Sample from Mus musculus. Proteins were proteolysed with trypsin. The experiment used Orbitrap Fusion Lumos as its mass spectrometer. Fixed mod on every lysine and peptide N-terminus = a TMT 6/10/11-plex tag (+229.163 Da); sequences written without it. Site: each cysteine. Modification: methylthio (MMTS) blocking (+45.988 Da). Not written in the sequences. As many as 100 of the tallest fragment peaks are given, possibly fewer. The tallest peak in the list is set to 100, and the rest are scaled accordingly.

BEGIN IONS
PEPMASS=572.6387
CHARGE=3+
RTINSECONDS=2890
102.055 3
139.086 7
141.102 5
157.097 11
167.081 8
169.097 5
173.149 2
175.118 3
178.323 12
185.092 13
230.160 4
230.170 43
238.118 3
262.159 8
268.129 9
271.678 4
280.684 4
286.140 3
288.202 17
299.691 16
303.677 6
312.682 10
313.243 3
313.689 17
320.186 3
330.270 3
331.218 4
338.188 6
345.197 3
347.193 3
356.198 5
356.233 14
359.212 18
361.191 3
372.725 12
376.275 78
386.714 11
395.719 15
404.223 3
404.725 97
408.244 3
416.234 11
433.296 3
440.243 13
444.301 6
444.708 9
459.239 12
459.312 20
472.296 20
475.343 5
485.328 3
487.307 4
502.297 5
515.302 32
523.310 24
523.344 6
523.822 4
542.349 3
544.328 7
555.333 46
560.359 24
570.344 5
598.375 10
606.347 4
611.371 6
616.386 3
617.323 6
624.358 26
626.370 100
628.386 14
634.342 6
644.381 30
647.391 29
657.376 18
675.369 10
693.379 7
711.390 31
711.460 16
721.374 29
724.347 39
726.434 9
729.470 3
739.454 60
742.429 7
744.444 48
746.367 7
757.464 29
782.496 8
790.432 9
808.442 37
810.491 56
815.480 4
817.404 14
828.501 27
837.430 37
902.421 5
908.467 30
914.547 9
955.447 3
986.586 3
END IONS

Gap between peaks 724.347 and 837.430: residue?
The separation is 113.083, consistent with leucine or isoleucine (L/I) at residue mass 113.084.

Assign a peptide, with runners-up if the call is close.
EIT(ph)ALAPSTM(ox)K (99%)

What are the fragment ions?
102.055 = Imm-E | 141.102 = internal-AP-CO | 157.097 = internal-PS-CO | 167.081 = internal-PS-H2O | 169.097 = internal-AP | 185.092 = internal-PS | 230.160 = y2-CH4SO^2+ | 230.170 = intact tag | 262.159 = y2^2+ | 268.129 = internal-PST-H2O | 280.684 = y3-CH4SO^2+ | 286.140 = internal-PST | 303.677 = y3-H2O^2+ | 312.682 = y3^2+ | 331.218 = a1 | 347.193 = y4-H2O^2+ | 356.198 = y4^2+ | 359.212 = b1 | 372.725 = y5-CH4SO^2+ | 376.275 = y1 | 395.719 = y5-H2O^2+ | 404.725 = y5^2+ | 408.244 = y6-CH4SO^2+ | 440.243 = y6^2+ | 444.301 = a2 | 459.312 = y2-CH4SO | 472.296 = b2 | 523.310 = y2 | 555.333 = b3-H3PO4 | 560.359 = y3-CH4SO | 606.347 = y3-H2O | 624.358 = y3 | 626.370 = b4-H3PO4 | 647.391 = y4-CH4SO | 693.379 = y4-H2O | 711.390 = y4 | 724.347 = b4 | 739.454 = b5-H3PO4 | 744.444 = y5-CH4SO | 790.432 = y5-H2O | 808.442 = y5 | 810.491 = b6-H3PO4 | 815.480 = y6-CH4SO | 837.430 = b5 | 908.467 = b6